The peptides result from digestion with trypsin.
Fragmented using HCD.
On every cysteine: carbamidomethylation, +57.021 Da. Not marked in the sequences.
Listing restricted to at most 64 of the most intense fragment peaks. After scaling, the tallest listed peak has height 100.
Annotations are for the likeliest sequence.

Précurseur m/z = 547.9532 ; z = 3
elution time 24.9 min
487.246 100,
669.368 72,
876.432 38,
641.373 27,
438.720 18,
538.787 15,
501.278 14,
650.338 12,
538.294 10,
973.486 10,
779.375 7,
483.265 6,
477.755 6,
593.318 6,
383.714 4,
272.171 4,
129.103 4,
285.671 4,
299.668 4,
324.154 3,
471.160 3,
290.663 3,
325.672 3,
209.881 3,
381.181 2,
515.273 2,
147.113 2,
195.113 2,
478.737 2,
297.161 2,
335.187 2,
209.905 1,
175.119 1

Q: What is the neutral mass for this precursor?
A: 1640.838 Da, calculated as (m/z − 1.00728) × 3.

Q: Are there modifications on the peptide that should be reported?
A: Nope.

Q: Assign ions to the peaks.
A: y1+ +R at 175.119, y2+ +P at 272.171, y5+ +PSH at 593.318, y5++ at 297.161, y6+ +G at 650.338, y6++ at 325.672, y7+ +E at 779.375, y8+ +P at 876.432, y8++ at 438.720, y9+ +P at 973.486, y9++ at 487.246, b5+ at 501.278, b6++ +P at 299.668, b7+ +A at 669.368, b7++ at 335.187, b8++ +P at 383.714, y9-NH3++ at 478.737, b5-H2O+ at 483.265, b6-H2O++ at 290.663, a7+ at 641.373, internal PP at 195.113, internal PPE at 324.154

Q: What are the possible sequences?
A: RVASSPAPPEGPSHPR
Confidence in the match: 99%

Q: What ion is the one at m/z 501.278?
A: It is b5+ at m/z 501.278: the first 5 residues (RVASS), charge 1+.

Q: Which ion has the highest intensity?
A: The signal at m/z 487.246 is annotated y9++: the last 9 residues (PPEGPSHPR), charge 2+.

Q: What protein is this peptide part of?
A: Citron Rho-interacting kinase (CIT, O14578), residues 1936 to 1951.